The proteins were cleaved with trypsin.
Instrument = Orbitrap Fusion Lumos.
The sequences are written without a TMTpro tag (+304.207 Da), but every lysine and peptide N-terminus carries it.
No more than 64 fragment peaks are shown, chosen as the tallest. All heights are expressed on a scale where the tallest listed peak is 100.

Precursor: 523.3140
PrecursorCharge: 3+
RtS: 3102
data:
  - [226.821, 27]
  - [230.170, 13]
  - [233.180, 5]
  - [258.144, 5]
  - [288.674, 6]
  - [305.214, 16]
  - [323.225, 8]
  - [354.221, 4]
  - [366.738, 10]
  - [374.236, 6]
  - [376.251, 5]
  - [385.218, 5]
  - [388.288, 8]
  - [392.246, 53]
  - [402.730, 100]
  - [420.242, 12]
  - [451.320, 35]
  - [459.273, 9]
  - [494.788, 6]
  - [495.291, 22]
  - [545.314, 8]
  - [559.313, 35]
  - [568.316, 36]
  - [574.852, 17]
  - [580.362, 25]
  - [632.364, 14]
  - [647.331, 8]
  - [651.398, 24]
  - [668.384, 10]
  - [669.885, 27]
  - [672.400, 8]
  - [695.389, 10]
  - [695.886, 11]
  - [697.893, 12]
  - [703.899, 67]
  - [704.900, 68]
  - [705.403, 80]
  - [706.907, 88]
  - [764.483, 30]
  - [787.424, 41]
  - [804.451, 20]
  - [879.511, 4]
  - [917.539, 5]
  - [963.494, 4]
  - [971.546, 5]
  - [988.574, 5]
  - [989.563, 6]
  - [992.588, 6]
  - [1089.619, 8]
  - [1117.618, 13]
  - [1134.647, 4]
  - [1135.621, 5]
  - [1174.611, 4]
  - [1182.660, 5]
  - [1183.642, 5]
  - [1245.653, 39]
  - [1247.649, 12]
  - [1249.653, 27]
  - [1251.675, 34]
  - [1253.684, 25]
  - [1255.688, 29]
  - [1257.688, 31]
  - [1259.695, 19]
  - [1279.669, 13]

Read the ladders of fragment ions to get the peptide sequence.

The 3+ precursor ion, m/z 523.3140, has neutral mass 1566.920 Da.

y series from the C-terminal end, starting value H2O + H+ (19.018):
y1 451.320: +432.302 = K(+304.21)
y2 580.362: +129.042 = E
y3 651.398: +71.036 = A
y4 764.483: +113.085 = L/I
y5 879.511: +115.028 = D
y6 992.588: +113.077 = L/I
Last y -> MH+ (whole peptide): 575.34 = possibly D + R, after taking off the terminal +304.21 (order not shown)

b ladder, starting at 1.007 for a proton, read from the N-terminus:
b1 420.242: +419.235 = D with the terminal +304.21
b(n) 804.451: +384.209 = residues not identified by this step
b(n) 917.539: +113.088 = L/I
b(n) 988.574: +71.035 = A
b(n) 1117.618: +129.044 = E
Subtracting water and the last b ion from MH+: 432.30 = K(+304.21)

Between the cleavages of b 420.242 and y 992.588, by the precursor mass: 156.10 = R

The assignment is DRLDLAEK, and calculation gives its mass as 1566.923 Da. The mass differences alone cannot distinguish L from I.

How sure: confident, 99%
Assigned peaks:
451.320 y1
580.362 y2
651.398 y3
764.483 y4
879.511 y5
992.588 y6
574.852 y7^2
420.242 b1
288.674 b2^2
804.451 b4
402.730 b4^2
917.539 b5
459.273 b5^2
988.574 b6
494.788 b6^2
1117.618 b7
559.313 b7^2
374.236 y4-NH3^2
672.400 b3-NH3
787.424 b4-NH3
971.546 b6-NH3
392.246 a1
1089.619 a7
385.218 internal RLD
305.214 tag ion